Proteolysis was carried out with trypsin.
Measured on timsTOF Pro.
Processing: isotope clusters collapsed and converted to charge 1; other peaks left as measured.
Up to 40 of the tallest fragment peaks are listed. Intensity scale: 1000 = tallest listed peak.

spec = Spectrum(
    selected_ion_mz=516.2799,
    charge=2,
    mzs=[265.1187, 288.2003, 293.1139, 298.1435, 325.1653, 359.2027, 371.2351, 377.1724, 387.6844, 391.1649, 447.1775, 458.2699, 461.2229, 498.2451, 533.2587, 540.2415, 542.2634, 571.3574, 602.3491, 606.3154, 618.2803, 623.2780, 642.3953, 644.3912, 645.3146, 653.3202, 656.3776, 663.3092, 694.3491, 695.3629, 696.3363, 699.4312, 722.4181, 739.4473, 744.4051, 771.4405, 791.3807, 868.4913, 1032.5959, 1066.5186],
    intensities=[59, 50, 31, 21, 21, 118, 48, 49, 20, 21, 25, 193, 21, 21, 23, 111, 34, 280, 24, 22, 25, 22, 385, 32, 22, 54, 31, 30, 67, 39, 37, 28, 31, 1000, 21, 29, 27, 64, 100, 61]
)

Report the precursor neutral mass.
Result 1030.545 Da; calc: (m/z − 1.00728) × 2.

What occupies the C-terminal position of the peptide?
The residue is arginine (R).

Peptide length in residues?
The peptide has 9 residues.

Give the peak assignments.
y3 +SPR at 359.20 | y4 +V at 458.27 | y5 +L at 571.36 | y6 +A at 642.40 | y7 +P at 739.45 | y8 +E at 868.49 | b2 +YE at 293.11 | y7-17 at 722.42 | a2 at 265.12

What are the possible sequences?
- YEPALVSPR	near certain, 99%